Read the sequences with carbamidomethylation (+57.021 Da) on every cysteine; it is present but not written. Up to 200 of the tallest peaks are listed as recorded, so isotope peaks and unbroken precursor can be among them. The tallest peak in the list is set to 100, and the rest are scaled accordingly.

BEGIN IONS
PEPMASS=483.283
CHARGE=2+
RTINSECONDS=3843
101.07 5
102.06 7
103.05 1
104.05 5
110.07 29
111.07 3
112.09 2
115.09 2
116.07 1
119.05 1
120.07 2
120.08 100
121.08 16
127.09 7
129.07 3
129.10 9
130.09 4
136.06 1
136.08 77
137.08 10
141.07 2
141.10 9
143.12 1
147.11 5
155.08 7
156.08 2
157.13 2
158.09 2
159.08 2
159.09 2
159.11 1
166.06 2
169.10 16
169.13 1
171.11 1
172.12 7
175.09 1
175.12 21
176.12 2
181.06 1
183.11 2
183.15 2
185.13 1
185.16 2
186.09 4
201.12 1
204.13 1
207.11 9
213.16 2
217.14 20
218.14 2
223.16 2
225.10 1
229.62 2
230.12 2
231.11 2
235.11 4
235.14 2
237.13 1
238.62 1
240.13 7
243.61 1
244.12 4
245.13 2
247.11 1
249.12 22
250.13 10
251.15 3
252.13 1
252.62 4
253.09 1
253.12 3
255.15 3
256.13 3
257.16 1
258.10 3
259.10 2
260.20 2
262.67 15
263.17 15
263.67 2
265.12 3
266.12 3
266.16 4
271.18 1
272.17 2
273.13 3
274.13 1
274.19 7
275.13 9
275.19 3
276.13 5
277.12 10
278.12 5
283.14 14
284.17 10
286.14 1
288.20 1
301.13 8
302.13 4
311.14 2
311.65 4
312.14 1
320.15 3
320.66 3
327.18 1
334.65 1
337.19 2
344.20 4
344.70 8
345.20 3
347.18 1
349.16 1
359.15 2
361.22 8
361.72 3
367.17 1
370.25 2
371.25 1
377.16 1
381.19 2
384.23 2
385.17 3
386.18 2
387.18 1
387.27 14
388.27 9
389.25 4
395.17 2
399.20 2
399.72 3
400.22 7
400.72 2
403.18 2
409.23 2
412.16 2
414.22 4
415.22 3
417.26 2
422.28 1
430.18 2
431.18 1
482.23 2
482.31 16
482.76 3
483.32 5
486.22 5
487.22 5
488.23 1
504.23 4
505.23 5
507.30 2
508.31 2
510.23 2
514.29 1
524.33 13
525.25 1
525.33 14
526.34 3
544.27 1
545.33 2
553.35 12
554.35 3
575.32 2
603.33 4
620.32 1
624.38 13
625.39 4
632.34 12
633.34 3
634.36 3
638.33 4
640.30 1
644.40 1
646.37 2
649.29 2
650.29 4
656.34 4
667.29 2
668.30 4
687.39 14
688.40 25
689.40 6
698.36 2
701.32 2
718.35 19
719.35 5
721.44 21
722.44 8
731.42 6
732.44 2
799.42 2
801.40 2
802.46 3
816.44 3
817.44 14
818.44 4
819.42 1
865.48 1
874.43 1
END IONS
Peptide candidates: {"MIPAAPLPR": "fairly confident"}
Monoisotopic mass: 964.5528 Da
Share of listed intensity explained: 12%
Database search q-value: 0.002
Species: Cupriavidus metallidurans
Ions assigned: 104.05: M immonium, 112.09: R-NH3 immonium, 158.09: y1-NH3, 175.12: y1, 176.12: y1 13C, 217.14: a2, 218.14: a2 13C, 245.13: b2, 255.15: y2-NH3, 272.17: y2, 361.22: y7²⁺, 361.72: y7²⁺ 13C, 553.35: y5, 554.35: y5 13C, 624.38: y6, 721.44: y7, 722.44: y7 13C

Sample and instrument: Biological source: Cupriavidus metallidurans CH34. The sample: medium: Tris-buffered mineral salt medium with sodium gluconate. The sample was digested using trypsin. Spectra from Orbitrap Exploris 480, fragmentation method HCD.